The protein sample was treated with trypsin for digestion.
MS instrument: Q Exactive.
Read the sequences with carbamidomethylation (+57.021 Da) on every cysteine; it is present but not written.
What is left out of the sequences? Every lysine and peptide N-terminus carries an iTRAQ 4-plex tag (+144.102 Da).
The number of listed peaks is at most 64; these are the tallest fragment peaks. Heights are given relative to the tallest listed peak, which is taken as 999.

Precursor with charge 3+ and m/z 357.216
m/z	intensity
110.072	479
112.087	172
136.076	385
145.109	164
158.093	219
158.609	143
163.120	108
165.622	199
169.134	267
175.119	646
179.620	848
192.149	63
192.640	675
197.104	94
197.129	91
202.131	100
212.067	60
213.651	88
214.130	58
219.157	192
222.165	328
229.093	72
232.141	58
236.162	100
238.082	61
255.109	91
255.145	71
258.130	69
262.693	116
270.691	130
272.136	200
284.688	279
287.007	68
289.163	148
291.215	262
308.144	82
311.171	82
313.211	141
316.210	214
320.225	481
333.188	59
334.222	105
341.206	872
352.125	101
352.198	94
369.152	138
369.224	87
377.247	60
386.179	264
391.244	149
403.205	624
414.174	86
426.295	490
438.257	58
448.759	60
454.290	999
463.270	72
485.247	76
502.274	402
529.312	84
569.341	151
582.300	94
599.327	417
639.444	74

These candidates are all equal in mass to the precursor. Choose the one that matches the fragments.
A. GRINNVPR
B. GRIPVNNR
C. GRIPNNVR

GRIPVNNR, labeled B. Count the b and y ions that match: 5 for A, 11 for B and 7 for C.

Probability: 99%
Identified fragments: y1 at 175.12, y2 at 289.16, y3 at 403.21, y4 at 502.27, y5 at 599.33, b1 at 202.13, b2^2+ at 179.62, b3^2+ at 236.16, b4^2+ at 284.69, b5^2+ at 334.22, b6^2+ at 391.24, y1-NH3 at 158.09, y2-NH3 at 272.14, y3-NH3 at 386.18, y4-NH3 at 485.25, y5-NH3 at 582.30, b2-NH3 at 341.21, b3-NH3 at 454.29, PV-CO internal at 169.13, PV internal at 197.13, NN internal at 229.09, PVN internal at 311.17, immonium R-NH3 at 112.09, cleaved tag at 145.11